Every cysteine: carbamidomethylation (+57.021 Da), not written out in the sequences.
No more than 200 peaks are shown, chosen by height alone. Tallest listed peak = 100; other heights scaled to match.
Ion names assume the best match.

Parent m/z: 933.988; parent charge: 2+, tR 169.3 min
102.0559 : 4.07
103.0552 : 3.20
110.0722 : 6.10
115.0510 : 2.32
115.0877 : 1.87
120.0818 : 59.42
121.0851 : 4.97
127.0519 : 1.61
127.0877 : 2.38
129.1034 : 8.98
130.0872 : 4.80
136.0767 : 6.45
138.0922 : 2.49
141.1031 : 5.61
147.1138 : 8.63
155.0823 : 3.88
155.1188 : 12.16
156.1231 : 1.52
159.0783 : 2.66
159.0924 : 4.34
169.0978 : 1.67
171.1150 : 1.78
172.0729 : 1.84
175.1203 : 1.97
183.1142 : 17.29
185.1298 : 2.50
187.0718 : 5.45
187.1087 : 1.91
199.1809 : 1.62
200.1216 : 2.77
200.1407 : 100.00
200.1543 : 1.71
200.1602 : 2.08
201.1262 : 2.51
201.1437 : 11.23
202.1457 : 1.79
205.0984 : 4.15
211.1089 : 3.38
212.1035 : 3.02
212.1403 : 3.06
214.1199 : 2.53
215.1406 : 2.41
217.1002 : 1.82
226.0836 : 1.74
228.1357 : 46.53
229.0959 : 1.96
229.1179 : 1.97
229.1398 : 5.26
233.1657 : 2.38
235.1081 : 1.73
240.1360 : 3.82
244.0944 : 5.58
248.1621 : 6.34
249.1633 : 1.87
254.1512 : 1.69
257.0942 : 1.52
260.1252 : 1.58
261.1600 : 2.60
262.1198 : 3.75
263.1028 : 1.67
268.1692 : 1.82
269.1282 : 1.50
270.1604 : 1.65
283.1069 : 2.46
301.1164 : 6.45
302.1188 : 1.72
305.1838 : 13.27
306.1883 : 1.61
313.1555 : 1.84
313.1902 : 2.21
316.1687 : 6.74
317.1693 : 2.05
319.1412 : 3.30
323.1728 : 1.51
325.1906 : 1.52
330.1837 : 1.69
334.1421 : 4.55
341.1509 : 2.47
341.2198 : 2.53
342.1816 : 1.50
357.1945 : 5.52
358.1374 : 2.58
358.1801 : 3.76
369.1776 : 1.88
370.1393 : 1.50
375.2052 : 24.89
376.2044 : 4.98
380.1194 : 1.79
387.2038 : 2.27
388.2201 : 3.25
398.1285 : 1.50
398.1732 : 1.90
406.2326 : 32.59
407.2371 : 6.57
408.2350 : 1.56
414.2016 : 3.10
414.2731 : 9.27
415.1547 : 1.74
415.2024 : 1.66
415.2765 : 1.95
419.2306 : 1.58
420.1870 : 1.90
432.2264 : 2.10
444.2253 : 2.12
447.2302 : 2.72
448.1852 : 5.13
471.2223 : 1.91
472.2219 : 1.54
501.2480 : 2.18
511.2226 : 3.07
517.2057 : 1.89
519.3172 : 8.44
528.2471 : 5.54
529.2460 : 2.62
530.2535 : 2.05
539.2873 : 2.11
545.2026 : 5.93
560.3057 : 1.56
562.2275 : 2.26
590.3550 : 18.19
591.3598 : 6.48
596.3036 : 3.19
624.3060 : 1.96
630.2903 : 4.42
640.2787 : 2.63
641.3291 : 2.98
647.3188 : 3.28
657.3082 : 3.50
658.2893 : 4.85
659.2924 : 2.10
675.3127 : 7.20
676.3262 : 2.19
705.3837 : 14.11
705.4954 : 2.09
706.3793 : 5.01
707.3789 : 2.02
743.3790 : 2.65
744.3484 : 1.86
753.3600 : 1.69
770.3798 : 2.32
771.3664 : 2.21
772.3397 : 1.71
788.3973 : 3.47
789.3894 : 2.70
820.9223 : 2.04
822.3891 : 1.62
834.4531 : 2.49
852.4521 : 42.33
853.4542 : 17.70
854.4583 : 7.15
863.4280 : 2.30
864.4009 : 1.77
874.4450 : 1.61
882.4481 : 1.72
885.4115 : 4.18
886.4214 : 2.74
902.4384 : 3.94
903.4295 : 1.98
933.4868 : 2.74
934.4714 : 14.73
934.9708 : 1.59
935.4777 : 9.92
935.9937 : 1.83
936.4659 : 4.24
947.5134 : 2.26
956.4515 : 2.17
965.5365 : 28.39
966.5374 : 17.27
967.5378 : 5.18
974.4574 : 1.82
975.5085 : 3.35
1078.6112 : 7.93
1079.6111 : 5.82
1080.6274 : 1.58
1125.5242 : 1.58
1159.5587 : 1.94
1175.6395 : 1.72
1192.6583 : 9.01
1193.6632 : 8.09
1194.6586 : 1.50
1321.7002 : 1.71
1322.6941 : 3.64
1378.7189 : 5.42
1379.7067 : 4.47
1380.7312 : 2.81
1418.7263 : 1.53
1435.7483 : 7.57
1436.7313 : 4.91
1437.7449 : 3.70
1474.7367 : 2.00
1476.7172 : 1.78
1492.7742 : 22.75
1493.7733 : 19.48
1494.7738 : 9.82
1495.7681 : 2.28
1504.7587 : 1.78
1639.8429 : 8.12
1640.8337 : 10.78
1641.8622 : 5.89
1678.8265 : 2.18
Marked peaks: y1+ +K at 147.1138 | y2+ +T at 248.1621 | y3+ +G at 305.1838 | y4+ +T at 406.2326 | y5+ +I at 519.3172 | y6+ +A at 590.3550 | y7+ +D at 705.3837 | y8+ +F at 852.4521 | y9+ +I at 965.5365 | y10+ +L at 1078.6112 | y11+ +N at 1192.6583 | y12+ +E at 1321.7002 | y13+ +G at 1378.7189 | y14+ +G at 1435.7483 | y15+ +G at 1492.7742 | y16+ +F at 1639.8429 | b2+ +NL at 228.1357 | b3+ +F at 375.2052 | b4+ +G at 432.2264 | b7+ +GGE at 675.3127 | b9+ +NL at 902.4384 | y1-H2O+ at 129.1034 | y1-NH3+ at 130.0872 | y4-H2O+ at 388.2201 | y11-NH3+ at 1175.6395 | y14-NH3+ at 1418.7263 | b2-NH3+ at 211.1089 | b3-H2O+ at 357.1945 | b3-NH3+ at 358.1801 | b7-H2O+ at 657.3082 | b7-NH3+ at 658.2893 | b9-NH3+ at 885.4115 | a2+ at 200.1407 | a7+ at 647.3188 | a9+ at 874.4450 | internal GG at 115.0510 | internal TG at 159.0783 | internal GGG at 172.0729 | internal AI at 185.1298 | internal GE at 187.0718 | internal FG at 205.0984 | internal IT at 215.1406 | internal EN-H2O at 226.0836 | internal LF-CO at 233.1657 | internal FD-CO at 235.1081 | internal EN at 244.0944 | internal TGT at 260.1252 | internal LF at 261.1600 | internal FGG at 262.1198 | internal FD at 263.1028 | internal GEN-H2O at 283.1069 | internal GEN at 301.1164 | internal FGGG at 319.1412 | internal FDA at 334.1421 | internal NLI at 341.2198 | internal GGEN at 358.1374 | internal GENL at 414.2016 | internal IFDA at 447.2302 | imm E at 102.0559 | imm F at 120.0818 | imm F 13C at 121.0851 | b2+ 13C at 229.1398 | y2+ 13C at 249.1633 | internal GEN 13C at 302.1188 | y3+ 13C at 306.1883 | y4+ 13C at 407.2371 | internal GENL 13C at 415.2024 | y6+ 13C at 591.3598 | b7-NH3+ 13C at 659.2924 | y8+ 13C at 853.4542 | y8+ 13C2 at 854.4583 | b9-NH3+ 13C at 886.4214 | y9+ 13C at 966.5374 | y9+ 13C2 at 967.5378 | y10+ 13C at 1079.6111 | y11+ 13C at 1193.6632 | y11+ 13C2 at 1194.6586 | y15+ 13C at 1493.7733 | y15+ 13C2 at 1494.7738 | y15+ 13C3 at 1495.7681 | y16+ 13C at 1640.8337
Matches:
  NLFGGGENLIFDAITGTK	0.99
Bond coverage: 16 of 17
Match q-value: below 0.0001
Source protein: SAM complex subunit (SAM50, A0A1D8PKC1)
Location: 179-196
Neutral mass: 1865.961 Da
Stretches of unproven order: N1-L2

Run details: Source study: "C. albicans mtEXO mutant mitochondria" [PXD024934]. Material from Candida albicans was analysed. Sample conditions: material: isolated mitochondria; extract: FASP trypsin digest. The enzyme used for digestion was trypsin. Peptides were fragmented with HCD and the spectra were recorded on LTQ Orbitrap Elite.